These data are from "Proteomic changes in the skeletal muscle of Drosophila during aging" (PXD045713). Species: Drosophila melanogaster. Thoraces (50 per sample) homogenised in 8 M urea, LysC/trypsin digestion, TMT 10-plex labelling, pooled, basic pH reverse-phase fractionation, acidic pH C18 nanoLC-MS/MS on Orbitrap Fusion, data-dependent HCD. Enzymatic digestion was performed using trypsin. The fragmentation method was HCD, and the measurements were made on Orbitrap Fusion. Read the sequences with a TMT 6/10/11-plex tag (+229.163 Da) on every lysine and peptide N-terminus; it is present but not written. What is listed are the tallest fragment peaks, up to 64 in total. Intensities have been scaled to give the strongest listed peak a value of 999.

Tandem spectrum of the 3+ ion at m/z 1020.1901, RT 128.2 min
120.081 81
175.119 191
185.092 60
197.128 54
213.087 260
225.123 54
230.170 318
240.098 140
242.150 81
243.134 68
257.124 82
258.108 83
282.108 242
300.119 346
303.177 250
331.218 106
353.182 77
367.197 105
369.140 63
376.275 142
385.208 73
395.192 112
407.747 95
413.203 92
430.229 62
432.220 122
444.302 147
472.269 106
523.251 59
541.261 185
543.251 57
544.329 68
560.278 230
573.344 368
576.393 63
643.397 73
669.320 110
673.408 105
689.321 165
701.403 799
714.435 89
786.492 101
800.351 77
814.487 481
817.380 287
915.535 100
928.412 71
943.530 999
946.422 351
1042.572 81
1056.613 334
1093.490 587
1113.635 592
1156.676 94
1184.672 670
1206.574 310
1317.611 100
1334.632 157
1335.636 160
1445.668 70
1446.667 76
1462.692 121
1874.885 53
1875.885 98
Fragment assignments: 175.119: y1 +R, 303.177: y2 +Q, 432.220: y3 +E, 560.278: y4 +Q, 689.321: y5 +E, 817.380: y6 +Q, 946.422: y7 +E, 1093.490: y8 +F, 1206.574: y9 +L, 1334.632: y10 +Q, 1462.692: y11 +Q, 1874.885: y15, 331.218: b1 +T, 444.302: b2 +L, 573.344: b3 +E, 701.403: b4 +Q, 814.487: b5 +L, 943.530: b6 +E, 1056.613: b7 +L, 1113.635: b8 +G, 1184.672: b9 +A, 543.251: y4-17, 800.351: y6-17, 928.412: y7-18, 1317.611: y10-17, 1445.668: y11-17, 673.408: a4, 786.492: a5, 915.535: a6, 1156.676: a9, 185.092: internal-PD-28, 213.087: internal-PD, 225.123: internal-LE-18, 240.098: internal-EQ-18, 242.150: internal-QL, 243.134: internal-LE, 257.124: internal-QQ, 258.108: internal-EQ, 282.108: internal-PDS-18, 300.119: internal-PDS, 413.203: internal-PDSL, 541.261: internal-PDSLQ, 669.320: internal-PDSLQQ, 120.081: immonium F, 230.170: intact tag, 1335.636: y10 M+1, 1446.667: y11-17 M+1, 1875.885: y15 M+1
Proposed sequence: TLEQLELGAPDSLQQLFEQEQEQR, confident, 99%
PTMs: only the fixed ones | Formula: C129[13C]4H213N34[15N]O47 | Theoretical neutral mass: 3057.5458 Da | Mass error: +0.9 ppm | Intensity explained: 89% | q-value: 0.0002 | Source protein: GH16255p (jeb, Q95NU8) | Protein positions: 279-302 | Organism: Drosophila melanogaster | Precursor neutral mass: 3057.548 Da